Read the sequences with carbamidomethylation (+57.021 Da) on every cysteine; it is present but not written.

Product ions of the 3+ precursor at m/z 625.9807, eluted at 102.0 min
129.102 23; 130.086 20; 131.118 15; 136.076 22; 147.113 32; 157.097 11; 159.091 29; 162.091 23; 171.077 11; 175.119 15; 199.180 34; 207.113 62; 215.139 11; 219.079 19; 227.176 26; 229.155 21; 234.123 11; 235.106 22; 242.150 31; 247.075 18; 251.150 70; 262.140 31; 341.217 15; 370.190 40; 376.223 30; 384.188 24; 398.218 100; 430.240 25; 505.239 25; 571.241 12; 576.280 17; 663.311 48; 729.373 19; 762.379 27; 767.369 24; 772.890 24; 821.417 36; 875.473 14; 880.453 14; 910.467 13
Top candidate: FSPSN[+0.9840]RDPVIVSAGWDK - 90%
Elemental formula: C84H126N22O27
Error: +2.1 ppm
Backbone bonds with an ion: 10 of 16
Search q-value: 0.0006
From protein: Small ribosomal subunit protein RACK1 (rack-1, Q21215)
Taxon: Caenorhabditis elegans
Precursor neutral mass: 1874.920 Da
Residues whose order the peaks leave open: F1-S2, N5-V9, G14-W15
Labelled peaks:
- y1-H2O, 129.102
- y1-NH3, 130.086
- y1, 147.113
- W immonium, 159.091
- a2, 207.113
- b2, 235.106
- y2, 262.140
- y4, 505.239
- y5, 576.280
- y6, 663.311
- y13^2+, 729.373
- y7, 762.379
- y14^2+, 772.890
- y15^2+, 821.417
- y8, 875.473

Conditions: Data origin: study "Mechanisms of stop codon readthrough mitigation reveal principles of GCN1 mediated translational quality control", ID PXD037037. The study covers Caenorhabditis elegans and Homo sapiens. The enzyme used for digestion was trypsin. Which instrument and fragmentation? Q Exactive HF and HCD.